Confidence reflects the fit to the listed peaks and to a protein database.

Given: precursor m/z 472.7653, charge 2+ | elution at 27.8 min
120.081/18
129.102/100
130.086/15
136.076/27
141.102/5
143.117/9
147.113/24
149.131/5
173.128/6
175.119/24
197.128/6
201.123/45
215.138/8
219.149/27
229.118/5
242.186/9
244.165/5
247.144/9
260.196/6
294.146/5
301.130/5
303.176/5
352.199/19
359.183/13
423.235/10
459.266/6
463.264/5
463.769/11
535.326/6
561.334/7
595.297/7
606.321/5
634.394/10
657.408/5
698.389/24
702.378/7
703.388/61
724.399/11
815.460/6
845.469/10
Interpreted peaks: {"imm. F": 120.081, "y(1)-H2O": 129.102, "y(1)-NH3": 130.086, "imm. Y": 136.076, "y(1)": 147.113, "a(2)": 219.149, "b(2)": 247.144, "y(2)": 294.146, "y(6)++": 423.235, "y(4)": 535.326, "y(5)-CH4SO": 634.394, "y(5)": 698.389}
First choice: VFYLKM[Oxidation]K [very strong]
Mods: oxidation on M6; Chemical formula: C46H73N9O10S; Theoretical neutral mass: 943.5201 Da; Cleavages seen: 5 of 6; Residues the ladder does not order: L4-K5

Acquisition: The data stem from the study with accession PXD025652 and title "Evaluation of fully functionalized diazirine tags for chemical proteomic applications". The biological material was derived from Homo sapiens. For digestion, trypsin was used. How were the spectra acquired? On Orbitrap Fusion Lumos, using HCD.